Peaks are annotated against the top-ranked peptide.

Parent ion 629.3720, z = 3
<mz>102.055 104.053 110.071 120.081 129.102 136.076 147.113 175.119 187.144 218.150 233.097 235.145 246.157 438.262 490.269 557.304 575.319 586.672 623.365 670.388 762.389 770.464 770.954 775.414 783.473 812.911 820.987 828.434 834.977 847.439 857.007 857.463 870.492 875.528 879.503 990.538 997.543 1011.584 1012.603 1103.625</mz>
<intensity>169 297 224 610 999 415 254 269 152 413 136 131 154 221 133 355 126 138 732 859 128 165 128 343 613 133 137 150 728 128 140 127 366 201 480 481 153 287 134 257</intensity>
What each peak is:
y1 147.113
y2 218.150
y7^2+ 438.262
y8 990.538
y9 1103.625
b5 557.304
b6 670.388
b7 783.473
b9 1011.584
b14^2+ 834.977
b15^2+ 870.492
y1-H2O 129.102
prec-H2O^3+ 623.365
immonium E 102.055
immonium M 104.053
First choice: ARDITILIDMIRKEAK [firm, 99%]
Modifications: none
Formula: C82H148N24O24S
Calculated mass: 1885.0819 Da
Precursor error: +6.5 ppm
Intensity explained: 58%
Bonds covered: 7 of 15
Taxon: Akkermansia muciniphila
Observed mass: 1885.094 Da
Residues whose order the peaks leave open: A1-T5, M10-E14

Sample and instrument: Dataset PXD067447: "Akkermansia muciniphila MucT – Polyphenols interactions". Sample origin: Akkermansia muciniphila ATCC BAA-835. Sample details: strain: MucT (ATCC BAA-835); material: cells; medium: basal medium; treatment: vehicle control; time: 21 h. Proteolysis was carried out with trypsin. Fragment spectra were generated by HCD and measured on Orbitrap Exploris 480.